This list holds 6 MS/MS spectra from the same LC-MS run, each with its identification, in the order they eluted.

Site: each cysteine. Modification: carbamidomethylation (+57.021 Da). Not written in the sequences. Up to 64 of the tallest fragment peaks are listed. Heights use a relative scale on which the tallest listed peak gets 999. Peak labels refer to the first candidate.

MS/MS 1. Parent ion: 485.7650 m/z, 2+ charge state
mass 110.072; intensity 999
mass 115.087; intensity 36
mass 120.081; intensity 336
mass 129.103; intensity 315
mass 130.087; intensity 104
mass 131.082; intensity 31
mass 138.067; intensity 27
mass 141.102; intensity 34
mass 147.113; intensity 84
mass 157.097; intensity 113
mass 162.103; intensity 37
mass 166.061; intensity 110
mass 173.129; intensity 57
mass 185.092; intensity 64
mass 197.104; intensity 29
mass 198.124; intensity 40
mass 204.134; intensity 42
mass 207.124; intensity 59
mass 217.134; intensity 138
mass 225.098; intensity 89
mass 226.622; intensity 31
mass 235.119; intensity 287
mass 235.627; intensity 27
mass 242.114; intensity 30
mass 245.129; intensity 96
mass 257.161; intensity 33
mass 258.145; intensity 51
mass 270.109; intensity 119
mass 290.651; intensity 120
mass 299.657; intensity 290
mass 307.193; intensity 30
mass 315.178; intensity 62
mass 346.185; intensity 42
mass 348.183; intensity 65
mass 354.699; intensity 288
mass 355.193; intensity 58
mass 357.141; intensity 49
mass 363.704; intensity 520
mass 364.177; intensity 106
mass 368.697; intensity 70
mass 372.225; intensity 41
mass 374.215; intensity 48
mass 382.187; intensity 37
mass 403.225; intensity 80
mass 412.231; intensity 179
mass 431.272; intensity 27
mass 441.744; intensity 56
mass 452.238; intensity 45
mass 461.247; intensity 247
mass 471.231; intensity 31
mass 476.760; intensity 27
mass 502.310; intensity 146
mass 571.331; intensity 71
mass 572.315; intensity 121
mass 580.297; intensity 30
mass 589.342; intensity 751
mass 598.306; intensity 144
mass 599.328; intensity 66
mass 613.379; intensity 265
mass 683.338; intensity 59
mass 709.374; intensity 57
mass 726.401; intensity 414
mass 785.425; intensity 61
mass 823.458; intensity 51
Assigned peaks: immonium H (110.072) | immonium F (120.081) | y1-H2O (129.103) | y1-NH3 (130.087) | y1 (147.113) | internal HS-CO (197.104) | internal PH-CO (207.124) | a2 (217.134) | internal HS (225.098) | internal PH (235.119) | b2 (245.129) | y2-H2O (257.161) | y2-NH3 (258.145) | internal SAR (315.178) | y6-H2O++ (354.699) | y6-NH3++ (355.193) | y6++ (363.704) | b3-H2O (364.177) | b3 (382.187) | y7-H2O++ (403.225) | y7++ (412.231) | y3 (431.272) | internal HSAR (452.238) | parent-H2O++ (476.760) | y4 (502.310) | y5-H2O (571.331) | y5-NH3 (572.315) | y5 (589.342) | y6-NH3 (709.374) | y6 (726.401) | y7 (823.458)
Top candidate: FPHSARQK
Conf.: 99%
Formula: C43H67N15O11; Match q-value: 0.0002

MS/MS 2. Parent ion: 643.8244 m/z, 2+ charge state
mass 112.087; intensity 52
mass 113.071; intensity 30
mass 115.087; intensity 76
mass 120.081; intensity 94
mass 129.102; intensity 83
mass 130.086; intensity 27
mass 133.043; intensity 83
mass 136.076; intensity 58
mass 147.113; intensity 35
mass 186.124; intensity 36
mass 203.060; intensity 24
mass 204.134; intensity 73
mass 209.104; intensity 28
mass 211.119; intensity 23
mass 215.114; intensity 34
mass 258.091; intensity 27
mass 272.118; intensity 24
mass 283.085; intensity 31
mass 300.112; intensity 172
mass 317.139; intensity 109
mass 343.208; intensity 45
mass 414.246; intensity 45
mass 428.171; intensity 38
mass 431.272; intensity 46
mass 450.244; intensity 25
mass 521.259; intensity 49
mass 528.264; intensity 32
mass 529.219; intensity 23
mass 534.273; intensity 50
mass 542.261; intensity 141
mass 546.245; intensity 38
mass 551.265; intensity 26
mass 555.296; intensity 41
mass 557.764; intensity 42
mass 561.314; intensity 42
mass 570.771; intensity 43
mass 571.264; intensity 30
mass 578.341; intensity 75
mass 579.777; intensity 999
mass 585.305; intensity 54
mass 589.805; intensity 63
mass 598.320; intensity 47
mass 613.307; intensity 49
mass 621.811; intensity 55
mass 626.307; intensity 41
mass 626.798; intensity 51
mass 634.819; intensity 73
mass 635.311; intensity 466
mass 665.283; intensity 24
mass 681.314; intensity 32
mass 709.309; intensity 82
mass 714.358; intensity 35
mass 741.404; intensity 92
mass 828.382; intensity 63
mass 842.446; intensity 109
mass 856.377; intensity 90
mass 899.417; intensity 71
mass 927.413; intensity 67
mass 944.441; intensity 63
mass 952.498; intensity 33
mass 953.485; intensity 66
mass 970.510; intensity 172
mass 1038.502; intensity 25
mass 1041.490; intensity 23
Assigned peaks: immonium R-NH3 (112.087) | immonium F (120.081) | y1-H2O (129.102) | y1-NH3 (130.086) | a1 (133.043) | immonium Y (136.076) | y1 (147.113) | y2-H2O (186.124) | y2 (204.134) | b2-NH3 (300.112) | b2 (317.139) | y3-NH3 (343.208) | y4-NH3 (414.246) | b3-NH3 (428.171) | y4 (431.272) | b4-NH3 (529.219) | b8++ (542.261) | b4 (546.245) | y9-NH3++ (555.296) | y5-NH3 (561.314) | b9++ (570.771) | y5 (578.341) | parent-H2O++ (634.819) | parent-NH3++ (635.311) | a5 (681.314) | b5 (709.309) | y6 (741.404) | a6 (828.382) | y7 (842.446) | b6 (856.377) | a7 (899.417) | b7 (927.413) | y8-H2O (952.498) | y8-NH3 (953.485) | y8 (970.510)
Top candidate: CRQTYFARGK
Conf.: 99%
Formula: C55H87N19O15S; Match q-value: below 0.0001; Source protein: Carnitine O-palmitoyltransferase 1, liver isoform (Cpt1a, P97742)

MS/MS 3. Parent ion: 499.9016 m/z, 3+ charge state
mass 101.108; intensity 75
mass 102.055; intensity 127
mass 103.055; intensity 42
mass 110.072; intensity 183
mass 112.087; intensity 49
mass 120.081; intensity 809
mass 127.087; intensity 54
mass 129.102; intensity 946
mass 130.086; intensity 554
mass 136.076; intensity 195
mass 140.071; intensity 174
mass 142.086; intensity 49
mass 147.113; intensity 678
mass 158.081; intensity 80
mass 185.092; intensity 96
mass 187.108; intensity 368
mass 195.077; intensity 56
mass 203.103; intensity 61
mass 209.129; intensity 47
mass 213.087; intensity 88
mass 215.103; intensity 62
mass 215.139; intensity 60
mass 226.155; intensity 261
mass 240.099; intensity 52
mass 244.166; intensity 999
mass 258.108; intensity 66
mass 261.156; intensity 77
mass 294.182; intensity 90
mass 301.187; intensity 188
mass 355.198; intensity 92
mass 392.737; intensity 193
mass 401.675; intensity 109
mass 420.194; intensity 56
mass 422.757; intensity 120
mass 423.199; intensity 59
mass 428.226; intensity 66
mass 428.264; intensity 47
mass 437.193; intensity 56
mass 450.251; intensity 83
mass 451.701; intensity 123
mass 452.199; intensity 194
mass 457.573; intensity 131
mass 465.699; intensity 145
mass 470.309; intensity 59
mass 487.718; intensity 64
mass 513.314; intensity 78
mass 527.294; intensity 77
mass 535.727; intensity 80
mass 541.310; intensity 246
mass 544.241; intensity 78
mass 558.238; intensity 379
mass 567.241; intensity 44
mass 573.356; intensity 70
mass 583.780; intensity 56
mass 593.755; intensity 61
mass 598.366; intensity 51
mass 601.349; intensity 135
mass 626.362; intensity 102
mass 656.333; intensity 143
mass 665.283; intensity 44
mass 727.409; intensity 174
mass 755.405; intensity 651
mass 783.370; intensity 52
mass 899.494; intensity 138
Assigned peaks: immonium K (101.108) | a1 (102.055) | immonium H (110.072) | immonium R-NH3 (112.087) | immonium F (120.081) | y1-H2O (129.102) | y1-NH3 (130.086) | immonium Y (136.076) | y1 (147.113) | a2 (203.103) | b2-H2O (213.087) | y2 (294.182) | b7-H2O++ (465.699) | b9-H2O++ (558.238) | b9++ (567.241) | y9++ (583.780) | b10-H2O++ (593.755)
Top candidate: ETTHRYCANAFK
Conf.: 90%
Formula: C64H96N20O20S; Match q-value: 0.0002; Source protein: ATP-binding cassette sub-family E member 1 (Abce1, P61222)

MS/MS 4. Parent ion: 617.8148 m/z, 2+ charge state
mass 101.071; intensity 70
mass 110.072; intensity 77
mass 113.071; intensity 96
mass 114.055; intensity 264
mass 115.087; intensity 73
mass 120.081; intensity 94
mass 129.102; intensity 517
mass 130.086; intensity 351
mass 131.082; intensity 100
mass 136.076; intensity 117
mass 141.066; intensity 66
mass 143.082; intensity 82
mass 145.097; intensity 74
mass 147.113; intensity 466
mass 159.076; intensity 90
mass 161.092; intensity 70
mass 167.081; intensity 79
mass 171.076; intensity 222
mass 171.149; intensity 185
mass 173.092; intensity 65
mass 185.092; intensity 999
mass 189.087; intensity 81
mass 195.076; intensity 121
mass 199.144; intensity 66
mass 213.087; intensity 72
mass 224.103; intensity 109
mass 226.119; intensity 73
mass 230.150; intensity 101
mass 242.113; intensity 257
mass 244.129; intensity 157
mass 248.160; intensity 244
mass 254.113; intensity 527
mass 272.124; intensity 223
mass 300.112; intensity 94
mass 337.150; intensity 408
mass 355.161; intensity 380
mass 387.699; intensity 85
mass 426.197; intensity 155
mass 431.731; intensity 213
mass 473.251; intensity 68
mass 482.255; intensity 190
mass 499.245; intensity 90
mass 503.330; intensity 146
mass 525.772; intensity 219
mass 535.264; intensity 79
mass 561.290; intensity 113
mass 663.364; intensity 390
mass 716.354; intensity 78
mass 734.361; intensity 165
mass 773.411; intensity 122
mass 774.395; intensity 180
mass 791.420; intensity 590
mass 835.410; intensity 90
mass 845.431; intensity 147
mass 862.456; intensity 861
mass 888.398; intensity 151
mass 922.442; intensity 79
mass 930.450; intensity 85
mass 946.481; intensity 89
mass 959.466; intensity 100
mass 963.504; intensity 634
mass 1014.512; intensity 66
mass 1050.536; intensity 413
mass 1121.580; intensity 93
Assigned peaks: immonium Q (101.071) | b1 (114.055) | y1-H2O (129.102) | y1-NH3 (130.086) | internal AS-CO (131.082) | internal AS-H2O (141.066) | internal TA-CO (145.097) | y1 (147.113) | internal AS (159.076) | internal ST-CO (161.092) | b2-H2O (167.081) | internal ST-H2O (171.076) | internal TA (173.092) | b2 (185.092) | internal ST (189.087) | y2-H2O (230.150) | a3 (244.129) | y2 (248.160) | b3-H2O (254.113) | b3 (272.124) | b4-H2O (355.161) | y6-NH3++ (387.699) | b5-H2O (426.197) | y7++ (431.731) | y8-H2O++ (473.251) | y8++ (482.255) | y4 (503.330) | y9++ (525.772) | y10++ (561.290) | y5 (663.364) | y6-H2O (773.411) | y6-NH3 (774.395) | y6 (791.420) | y7-NH3 (845.431) | y7 (862.456) | b8 (888.398) | y8-NH3 (946.481) | y8 (963.504) | y9 (1050.536) | y10 (1121.580)
Top candidate: [Acetyl]-AASTAQCRVTK
Conf.: 99%
Formula: C49H87N17O18S; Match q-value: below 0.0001; Source protein: Widely-interspaced zinc finger motifs (Wiz, F6ZBR8)

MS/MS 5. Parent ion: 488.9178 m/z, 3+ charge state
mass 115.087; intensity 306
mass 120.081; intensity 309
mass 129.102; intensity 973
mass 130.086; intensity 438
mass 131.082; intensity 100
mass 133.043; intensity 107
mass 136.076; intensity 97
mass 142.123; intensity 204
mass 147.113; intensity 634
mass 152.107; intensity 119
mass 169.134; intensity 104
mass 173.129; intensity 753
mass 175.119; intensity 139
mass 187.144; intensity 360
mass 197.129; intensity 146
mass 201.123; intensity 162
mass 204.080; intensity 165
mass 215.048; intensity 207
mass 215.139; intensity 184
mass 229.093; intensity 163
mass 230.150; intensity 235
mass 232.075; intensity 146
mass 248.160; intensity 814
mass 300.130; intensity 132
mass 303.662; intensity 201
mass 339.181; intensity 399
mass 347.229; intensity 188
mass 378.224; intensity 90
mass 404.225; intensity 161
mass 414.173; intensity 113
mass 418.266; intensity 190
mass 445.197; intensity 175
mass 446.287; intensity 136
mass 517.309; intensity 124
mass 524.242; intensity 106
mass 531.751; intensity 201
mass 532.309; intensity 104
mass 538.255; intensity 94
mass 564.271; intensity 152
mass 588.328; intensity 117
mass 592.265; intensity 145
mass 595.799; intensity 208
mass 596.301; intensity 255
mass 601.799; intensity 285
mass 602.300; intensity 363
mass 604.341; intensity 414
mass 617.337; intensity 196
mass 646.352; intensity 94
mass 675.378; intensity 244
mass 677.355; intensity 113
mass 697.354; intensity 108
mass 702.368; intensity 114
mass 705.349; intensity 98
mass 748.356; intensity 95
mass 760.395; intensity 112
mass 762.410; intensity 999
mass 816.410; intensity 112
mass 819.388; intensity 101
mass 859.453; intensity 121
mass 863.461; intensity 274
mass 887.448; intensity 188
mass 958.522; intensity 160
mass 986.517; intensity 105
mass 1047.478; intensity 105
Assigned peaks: immonium F (120.081) | y1-H2O (129.102) | y1-NH3 (130.086) | immonium C(cam) (133.043) | y1 (147.113) | y4-NH3++ (201.123) | a2 (204.080) | y2-H2O (230.150) | b2 (232.075) | y2 (248.160) | internal NNA (300.130) | y3 (347.229) | internal NNNA (414.173) | y4 (418.266) | b4 (445.197) | b9++ (524.242) | y5 (532.309) | a5 (564.271) | b5 (592.265) | y11++ (617.337) | y6 (646.352) | a6 (677.355) | y12++ (697.354) | b6 (705.349) | y7 (760.395) | b7 (819.388) | b9 (1047.478)
Top candidate: ACGRFINNNAVTK
Conf.: 99%
Formula: C61H101N21O19S; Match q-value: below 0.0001; Source protein: Cullin-1 (Cul1, Q9WTX6)
Likely interfering peptide: LTSASLTQR (2+), giving y1 (175.119) | b2 (215.139) | y3 (404.225) | y4 (517.309) | y5 (604.341) | y6 (675.378) | y7 (762.410) | y8 (863.461)

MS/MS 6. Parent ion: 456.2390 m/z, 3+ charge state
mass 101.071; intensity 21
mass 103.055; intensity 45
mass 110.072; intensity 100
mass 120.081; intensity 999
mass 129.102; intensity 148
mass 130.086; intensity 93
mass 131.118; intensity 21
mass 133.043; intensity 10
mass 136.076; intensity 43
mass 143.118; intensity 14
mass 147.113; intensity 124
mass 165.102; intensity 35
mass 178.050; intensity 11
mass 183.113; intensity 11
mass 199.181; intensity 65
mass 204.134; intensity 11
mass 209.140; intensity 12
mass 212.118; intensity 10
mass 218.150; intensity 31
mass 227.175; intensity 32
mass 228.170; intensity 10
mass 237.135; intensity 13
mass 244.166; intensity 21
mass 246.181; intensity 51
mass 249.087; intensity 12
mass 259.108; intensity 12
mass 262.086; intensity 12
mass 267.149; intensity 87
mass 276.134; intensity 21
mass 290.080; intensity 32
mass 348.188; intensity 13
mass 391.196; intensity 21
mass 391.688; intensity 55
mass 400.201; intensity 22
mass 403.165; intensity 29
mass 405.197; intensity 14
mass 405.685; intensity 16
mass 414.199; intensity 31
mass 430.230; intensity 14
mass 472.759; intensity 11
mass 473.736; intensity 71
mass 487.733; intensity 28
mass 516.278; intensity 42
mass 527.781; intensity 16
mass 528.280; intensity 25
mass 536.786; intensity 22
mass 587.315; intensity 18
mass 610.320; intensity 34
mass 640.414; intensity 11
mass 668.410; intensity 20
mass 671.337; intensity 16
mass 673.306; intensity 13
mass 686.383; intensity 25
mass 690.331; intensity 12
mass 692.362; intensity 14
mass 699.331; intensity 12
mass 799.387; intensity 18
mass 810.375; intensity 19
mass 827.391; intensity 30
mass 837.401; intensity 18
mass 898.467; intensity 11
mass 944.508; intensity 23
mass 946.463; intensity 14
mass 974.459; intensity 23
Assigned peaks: immonium Q (101.071) | immonium H (110.072) | immonium F (120.081) | y1-H2O (129.102) | y1-NH3 (130.086) | immonium Y (136.076) | y1 (147.113) | internal HV-CO (209.140) | y2-H2O (228.170) | internal HV (237.135) | y2 (246.181) | a2 (267.149) | internal FQ (276.134) | internal YHV (400.201) | y7++ (472.759) | y8++ (536.786) | y9++ (610.320) | y7 (944.508)
Top candidate: FFQNQRYHVK
Conf.: 99%
Formula: C64H91N19O15; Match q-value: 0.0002; Source protein: DNA-binding protein SATB2 (Satb2, Q8VI24)

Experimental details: Species sampled: Mus musculus. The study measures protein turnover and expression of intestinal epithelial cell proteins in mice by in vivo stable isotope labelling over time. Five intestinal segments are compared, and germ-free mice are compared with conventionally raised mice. The sample: fraction: SAX fraction pH 11. The digesting enzyme was trypsin. These are HCD spectra.